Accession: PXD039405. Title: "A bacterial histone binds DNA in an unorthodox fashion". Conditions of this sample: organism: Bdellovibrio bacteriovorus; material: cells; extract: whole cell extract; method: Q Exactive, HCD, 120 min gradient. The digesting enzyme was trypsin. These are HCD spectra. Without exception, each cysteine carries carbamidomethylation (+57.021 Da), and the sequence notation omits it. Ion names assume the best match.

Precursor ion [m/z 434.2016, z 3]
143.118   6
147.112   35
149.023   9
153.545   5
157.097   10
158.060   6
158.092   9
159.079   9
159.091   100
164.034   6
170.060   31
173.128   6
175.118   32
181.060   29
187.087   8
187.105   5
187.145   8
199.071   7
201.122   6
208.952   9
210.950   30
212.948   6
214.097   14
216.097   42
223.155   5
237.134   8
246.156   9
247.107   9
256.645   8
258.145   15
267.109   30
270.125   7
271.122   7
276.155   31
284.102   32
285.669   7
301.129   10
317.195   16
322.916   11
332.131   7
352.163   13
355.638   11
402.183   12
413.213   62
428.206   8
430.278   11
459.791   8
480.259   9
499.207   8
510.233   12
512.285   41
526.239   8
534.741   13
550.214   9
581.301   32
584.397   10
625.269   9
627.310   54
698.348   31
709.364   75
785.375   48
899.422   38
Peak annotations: 147.11 is y1, 276.16 is y2, 413.21 is y3, 512.29 is y4, 256.65 is y4^2, 627.31 is y5, 698.35 is y6, 785.38 is y7, 899.42 is y8, 216.10 is b2, 402.18 is b3, 258.15 is y2-H2O, 534.74 is y9-NH3^2, 199.07 is b2-NH3, 428.21 is p-H2O^3, 237.13 is int VH, 267.11 is int HE, 301.13 is int WN, 352.16 is int DVH, 159.09 is imm. W
Top candidate: SQWNSADVHEK - 0.99
Molecular formula: C55H81N17O20; Explained intensity: 52%; Bond coverage: 9 of 10; Measured neutral mass: 1299.583 Da; Order not fixed by the main ion series: S1-Q2
Another precursor seems to contribute: GVGATYAAR/2 at m/z 433.23, with 157.10 is b2, 175.12 is y1, 246.16 is y2, 317.20 is y3, 480.26 is y4, 581.30 is y5, 709.36 is y7